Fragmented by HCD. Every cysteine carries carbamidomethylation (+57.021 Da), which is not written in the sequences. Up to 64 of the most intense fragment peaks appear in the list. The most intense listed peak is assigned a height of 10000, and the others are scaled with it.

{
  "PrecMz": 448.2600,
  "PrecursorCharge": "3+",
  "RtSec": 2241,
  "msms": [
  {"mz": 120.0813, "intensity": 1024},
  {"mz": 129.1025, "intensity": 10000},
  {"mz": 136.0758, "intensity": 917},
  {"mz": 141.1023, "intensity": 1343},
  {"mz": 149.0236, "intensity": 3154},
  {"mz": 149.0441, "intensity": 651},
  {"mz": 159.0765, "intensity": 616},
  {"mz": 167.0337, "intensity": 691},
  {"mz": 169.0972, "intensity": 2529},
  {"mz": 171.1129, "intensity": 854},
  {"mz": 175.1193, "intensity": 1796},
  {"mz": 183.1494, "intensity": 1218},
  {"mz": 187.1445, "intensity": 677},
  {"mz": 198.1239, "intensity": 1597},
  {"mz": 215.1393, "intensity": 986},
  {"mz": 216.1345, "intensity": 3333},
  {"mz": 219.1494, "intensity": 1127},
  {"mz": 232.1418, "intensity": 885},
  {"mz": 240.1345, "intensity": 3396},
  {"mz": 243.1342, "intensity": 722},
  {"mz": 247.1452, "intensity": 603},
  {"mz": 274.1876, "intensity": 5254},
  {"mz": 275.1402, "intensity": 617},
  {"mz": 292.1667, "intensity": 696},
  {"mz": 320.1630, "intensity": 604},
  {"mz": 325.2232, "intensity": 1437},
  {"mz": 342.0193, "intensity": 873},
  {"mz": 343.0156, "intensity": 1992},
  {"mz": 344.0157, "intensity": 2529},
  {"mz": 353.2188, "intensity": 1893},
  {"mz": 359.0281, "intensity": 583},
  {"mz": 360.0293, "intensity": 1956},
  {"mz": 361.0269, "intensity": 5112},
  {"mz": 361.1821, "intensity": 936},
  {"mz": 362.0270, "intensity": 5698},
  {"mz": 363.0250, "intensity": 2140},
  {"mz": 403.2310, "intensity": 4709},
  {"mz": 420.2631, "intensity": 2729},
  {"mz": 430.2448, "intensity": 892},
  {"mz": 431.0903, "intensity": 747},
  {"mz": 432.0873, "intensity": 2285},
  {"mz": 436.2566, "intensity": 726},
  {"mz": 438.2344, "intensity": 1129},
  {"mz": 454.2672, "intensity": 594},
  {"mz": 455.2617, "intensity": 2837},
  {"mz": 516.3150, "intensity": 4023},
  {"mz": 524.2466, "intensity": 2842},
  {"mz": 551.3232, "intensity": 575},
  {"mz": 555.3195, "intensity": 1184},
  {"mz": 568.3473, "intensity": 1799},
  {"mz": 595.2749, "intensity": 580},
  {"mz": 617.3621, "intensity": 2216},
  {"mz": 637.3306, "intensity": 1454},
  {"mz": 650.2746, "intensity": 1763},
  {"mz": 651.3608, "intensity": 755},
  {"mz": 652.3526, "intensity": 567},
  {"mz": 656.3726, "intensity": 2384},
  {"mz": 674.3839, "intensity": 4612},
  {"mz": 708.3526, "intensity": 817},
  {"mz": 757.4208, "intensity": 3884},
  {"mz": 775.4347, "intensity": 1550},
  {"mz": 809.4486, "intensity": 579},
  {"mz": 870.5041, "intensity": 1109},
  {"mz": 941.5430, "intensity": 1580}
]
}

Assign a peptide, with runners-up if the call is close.
SKPAALTGTLEVR
Match confidence: 98%

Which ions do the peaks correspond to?
- y1, 175.1193
- y2, 274.1876
- y3, 403.2310
- y4, 516.3150
- y5, 617.3621
- y6, 674.3839
- y7, 775.4347
- b2, 216.1345
- b5, 455.2617
- b6, 568.3473
- y6-H2O, 656.3726
- y7-H2O, 757.4208
- y8-H2O, 870.5041
- y9-H2O, 941.5430
- y11-H2O 2+, 555.3195
- b2-H2O, 198.1239
- b5-NH3, 438.2344
- b6-NH3, 551.3232
- b9-H2O, 809.4486
- int PAA, 240.1345
- int PAAL, 353.2188
- int PAALT, 454.2672

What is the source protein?
Serine/threonine-protein kinase N2 (PKN2, Q16513), residues 322 to 334.